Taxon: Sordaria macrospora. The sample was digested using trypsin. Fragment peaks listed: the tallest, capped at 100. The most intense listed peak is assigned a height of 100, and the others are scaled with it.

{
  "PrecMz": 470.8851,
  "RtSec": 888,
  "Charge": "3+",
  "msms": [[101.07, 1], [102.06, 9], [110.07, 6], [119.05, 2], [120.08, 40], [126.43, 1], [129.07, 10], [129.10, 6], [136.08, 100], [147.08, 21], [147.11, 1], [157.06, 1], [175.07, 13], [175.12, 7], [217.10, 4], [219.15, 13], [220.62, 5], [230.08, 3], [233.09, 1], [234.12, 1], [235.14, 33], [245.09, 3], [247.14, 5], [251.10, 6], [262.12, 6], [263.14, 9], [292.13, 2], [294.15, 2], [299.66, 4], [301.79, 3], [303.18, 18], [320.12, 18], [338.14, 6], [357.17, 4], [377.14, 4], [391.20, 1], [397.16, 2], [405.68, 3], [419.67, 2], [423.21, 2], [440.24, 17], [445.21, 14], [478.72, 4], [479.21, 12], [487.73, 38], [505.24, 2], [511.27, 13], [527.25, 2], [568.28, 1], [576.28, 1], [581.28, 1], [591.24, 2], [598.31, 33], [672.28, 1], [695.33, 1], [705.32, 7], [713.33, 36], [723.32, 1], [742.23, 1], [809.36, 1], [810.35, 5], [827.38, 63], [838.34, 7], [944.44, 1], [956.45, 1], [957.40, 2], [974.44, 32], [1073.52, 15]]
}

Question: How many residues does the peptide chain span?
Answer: Number of residues: 13.

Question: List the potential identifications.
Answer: SSYVFNDSAHGAR
P(correct): 99%
Other contenders: -

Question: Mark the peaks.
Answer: 101.07 -> int(GA-CO) | 110.07 -> H immonium | 120.08 -> F immonium | 129.07 -> int(GA) | 136.08 -> Y immonium | 147.08 -> a(2)+ | 157.06 -> b(2)-H2O+ | 175.07 -> b(2)+ | 175.12 -> y(1)+ | 219.15 -> int(VF-CO) | 220.62 -> y(4)++ | 230.08 -> int(ND) | 233.09 -> int(SY-H2O) | 234.12 -> int(FN-CO) | 235.14 -> int(YV-CO) | 247.14 -> int(VF) | 251.10 -> int(SY) | 262.12 -> int(FN) | 263.14 -> int(YV) | 299.66 -> y(6)++ | 303.18 -> y(3)+ | 320.12 -> b(3)-H2O+ | 338.14 -> b(3)+ | 357.17 -> y(7)++ | 377.14 -> int(FND) | 405.68 -> y(8)-NH3++ | 423.21 -> y(4)-NH3+ | 440.24 -> y(4)+ | 478.72 -> y(9)-H2O++ | 479.21 -> y(9)-NH3++ | 487.73 -> y(9)++ | 511.27 -> y(5)+ | 581.28 -> y(6)-NH3+ | 598.31 -> y(6)+ | 713.33 -> y(7)+ | 809.36 -> y(8)-H2O+ | 810.35 -> y(8)-NH3+ | 827.38 -> y(8)+ | 974.44 -> y(9)+ | 1073.52 -> y(10)+

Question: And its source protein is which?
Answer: O-acetylhomoserine aminocarboxypropyltransferase (SMACR_02379, A0A8S8ZSU4), residues 31 to 43.